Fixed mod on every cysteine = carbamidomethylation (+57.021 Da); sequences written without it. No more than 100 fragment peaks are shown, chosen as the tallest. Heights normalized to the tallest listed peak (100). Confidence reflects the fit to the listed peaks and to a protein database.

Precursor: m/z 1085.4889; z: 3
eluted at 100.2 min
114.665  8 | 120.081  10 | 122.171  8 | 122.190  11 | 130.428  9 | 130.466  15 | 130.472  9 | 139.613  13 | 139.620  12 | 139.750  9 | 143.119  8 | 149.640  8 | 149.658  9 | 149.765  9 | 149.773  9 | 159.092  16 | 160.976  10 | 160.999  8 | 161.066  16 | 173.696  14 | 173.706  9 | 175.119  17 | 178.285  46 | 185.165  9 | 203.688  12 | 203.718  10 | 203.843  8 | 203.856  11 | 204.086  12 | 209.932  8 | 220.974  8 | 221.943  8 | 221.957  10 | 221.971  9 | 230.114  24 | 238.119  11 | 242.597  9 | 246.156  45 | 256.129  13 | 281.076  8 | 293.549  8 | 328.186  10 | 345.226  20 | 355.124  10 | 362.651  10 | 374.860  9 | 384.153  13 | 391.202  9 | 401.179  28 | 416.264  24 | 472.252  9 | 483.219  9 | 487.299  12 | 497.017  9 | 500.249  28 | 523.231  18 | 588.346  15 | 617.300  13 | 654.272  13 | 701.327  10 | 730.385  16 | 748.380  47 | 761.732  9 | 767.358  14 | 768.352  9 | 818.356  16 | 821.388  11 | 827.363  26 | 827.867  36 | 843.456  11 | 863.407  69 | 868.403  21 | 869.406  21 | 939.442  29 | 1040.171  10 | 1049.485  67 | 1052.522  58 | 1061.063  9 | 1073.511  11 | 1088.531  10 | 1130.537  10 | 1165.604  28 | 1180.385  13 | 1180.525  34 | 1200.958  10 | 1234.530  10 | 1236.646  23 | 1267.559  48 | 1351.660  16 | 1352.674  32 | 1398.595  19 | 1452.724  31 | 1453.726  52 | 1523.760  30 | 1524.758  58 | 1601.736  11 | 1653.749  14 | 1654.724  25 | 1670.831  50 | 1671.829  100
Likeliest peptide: VLDMTGLLDDGVEQDPGTMSMWDCTAAVAR (confidence 99%)
Modified residues: only the fixed ones | Calculated mass: 3253.4400 Da | Error: +1.5 ppm | Explained intensity: 33% | Backbone bonds with an ion: 19 of 29 | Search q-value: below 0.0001 | Protein match: Leucine-rich repeat-containing protein 14 (LRRC14, Q15048) | Protein's organism: Homo sapiens | Measured neutral mass: 3253.445 Da
Explained peaks: 159.092 is immonium W; 175.119 is y1; 185.165 is a2; 238.119 is int. PGT-H2O; 246.156 is y2; 256.129 is int. PGT; 328.186 is b3; 345.226 is y3; 416.264 is y4; 487.299 is y5; 588.346 is y6; 617.300 is b6; 730.385 is b7; 748.380 is y7; 818.356 is y15-H2O++; 827.363 is y15++; 827.867 is y15++ iso1; 843.456 is b8; 863.407 is y8; 1049.485 is y9; 1073.511 is b10; 1130.537 is b11; 1180.525 is y10; 1267.559 is y11; 1398.595 is y12; 1601.736 is b15

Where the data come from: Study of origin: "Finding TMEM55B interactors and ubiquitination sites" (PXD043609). The sample was obtained from Homo sapiens. Sample conditions: strain: U2OS; material: cells; genotype: overexpression of TMEM55B-GFP; extract: GFP immunoprecipitation, gel bands. Enzyme: trypsin. Fragmentation by HCD; spectra measured on Orbitrap Fusion Lumos.